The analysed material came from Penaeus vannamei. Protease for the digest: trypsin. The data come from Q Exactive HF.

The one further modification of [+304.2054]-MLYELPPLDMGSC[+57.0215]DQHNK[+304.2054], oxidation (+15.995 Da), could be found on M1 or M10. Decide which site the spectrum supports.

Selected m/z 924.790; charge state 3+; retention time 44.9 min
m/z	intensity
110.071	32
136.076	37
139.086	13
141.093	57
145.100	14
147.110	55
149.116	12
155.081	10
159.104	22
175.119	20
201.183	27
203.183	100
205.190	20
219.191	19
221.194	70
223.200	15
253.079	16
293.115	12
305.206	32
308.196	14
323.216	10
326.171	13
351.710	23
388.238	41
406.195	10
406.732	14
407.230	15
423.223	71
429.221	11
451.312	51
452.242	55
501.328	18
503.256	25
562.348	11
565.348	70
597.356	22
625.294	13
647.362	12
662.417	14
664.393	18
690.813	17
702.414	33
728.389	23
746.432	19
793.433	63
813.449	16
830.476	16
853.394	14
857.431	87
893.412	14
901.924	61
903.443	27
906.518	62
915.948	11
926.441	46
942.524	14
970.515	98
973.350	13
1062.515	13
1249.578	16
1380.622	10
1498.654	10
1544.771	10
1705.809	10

Evidence: b4 at 857.431, y13^2 at 901.924 and b5 at 970.515. Fits M1. Does not fit M10. Assigned site M1: [+304.2054]-M[+15.9949]LYELPPLDMGSC[+57.0215]DQHNK[+304.2054].

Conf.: 0.99
Assignments: immonium H 110.071, immonium Y 136.076, int. LPP 308.196, int. PLD 326.171, y3^2 351.710, int. LYE 406.195, y4-17^2 407.230, int. PPLD 423.223, y1 451.312, b1 452.242, b2-64 501.328, y8^2 625.294, b3-64 664.393, y9^2 690.813, y3 702.414, b3 728.389, b4-64 793.433, y4-17 813.449, y4 830.476, y12^2 853.394, b4 857.431, y13-17^2 893.412, y13^2 901.924, b5-64 906.518, a5 942.524, b5 970.515, y8 1249.578, y9 1380.622